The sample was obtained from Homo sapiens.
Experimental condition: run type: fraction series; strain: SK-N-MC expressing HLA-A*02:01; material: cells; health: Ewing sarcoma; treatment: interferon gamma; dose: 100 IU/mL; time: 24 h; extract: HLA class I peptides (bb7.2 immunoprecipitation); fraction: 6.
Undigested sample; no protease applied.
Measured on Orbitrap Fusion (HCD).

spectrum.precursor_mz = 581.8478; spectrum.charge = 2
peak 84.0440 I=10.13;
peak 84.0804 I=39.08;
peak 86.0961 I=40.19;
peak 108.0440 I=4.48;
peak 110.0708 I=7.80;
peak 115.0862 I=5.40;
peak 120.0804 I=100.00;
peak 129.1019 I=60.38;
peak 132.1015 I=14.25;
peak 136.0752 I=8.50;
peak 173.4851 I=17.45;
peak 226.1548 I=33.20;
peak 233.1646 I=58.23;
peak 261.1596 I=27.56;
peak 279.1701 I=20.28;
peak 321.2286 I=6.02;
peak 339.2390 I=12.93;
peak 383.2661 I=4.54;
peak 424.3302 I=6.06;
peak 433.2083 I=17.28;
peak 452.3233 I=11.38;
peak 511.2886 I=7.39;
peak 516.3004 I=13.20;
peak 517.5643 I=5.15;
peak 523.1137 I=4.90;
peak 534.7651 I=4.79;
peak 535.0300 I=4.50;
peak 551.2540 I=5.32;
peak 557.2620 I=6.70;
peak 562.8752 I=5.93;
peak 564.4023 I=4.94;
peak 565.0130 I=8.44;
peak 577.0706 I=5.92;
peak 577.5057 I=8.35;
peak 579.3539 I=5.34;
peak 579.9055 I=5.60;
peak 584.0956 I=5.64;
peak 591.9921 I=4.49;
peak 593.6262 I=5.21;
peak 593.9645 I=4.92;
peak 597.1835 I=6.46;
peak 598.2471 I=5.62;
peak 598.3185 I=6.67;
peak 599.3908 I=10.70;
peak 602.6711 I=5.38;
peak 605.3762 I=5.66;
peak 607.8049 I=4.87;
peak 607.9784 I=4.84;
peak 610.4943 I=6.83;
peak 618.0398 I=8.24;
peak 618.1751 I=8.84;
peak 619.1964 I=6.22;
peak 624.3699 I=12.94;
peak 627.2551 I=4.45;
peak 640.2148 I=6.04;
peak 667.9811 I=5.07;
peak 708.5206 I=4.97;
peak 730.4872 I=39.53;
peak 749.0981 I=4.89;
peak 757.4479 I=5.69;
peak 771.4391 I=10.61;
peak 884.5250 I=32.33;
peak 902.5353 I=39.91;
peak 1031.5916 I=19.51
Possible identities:
* FLGDPKILFL, secure
Theoretical neutral mass: 1161.6798 Da
Share of listed intensity explained: 61%
Protein: Glucose-6-phosphatase 3 (G6PC3, Q9BUM1)
Position in protein: 31-40
Neutral mass: 1161.681 Da
Order not fixed by the main ion series: F1-L2, G3-D4, P5-I7
Peak labels:
| m/z | ion |
|---|---|
| 84.08 | immonium K-NH3 |
| 86.10 | immonium L/I |
| 120.08 | immonium F |
| 132.10 | y1 |
| 226.15 | int PK |
| 233.16 | a2 |
| 261.16 | b2 |
| 279.17 | y2 |
| 339.24 | int PKI |
| 433.21 | b4 |
| 452.32 | int PKIL |
| 516.30 | b9++ |
| 599.39 | int PKILF |
| 730.49 | y6 |
| 771.44 | b7 |
| 884.53 | b8 |
| 902.54 | y8 |
| 1031.59 | b9 |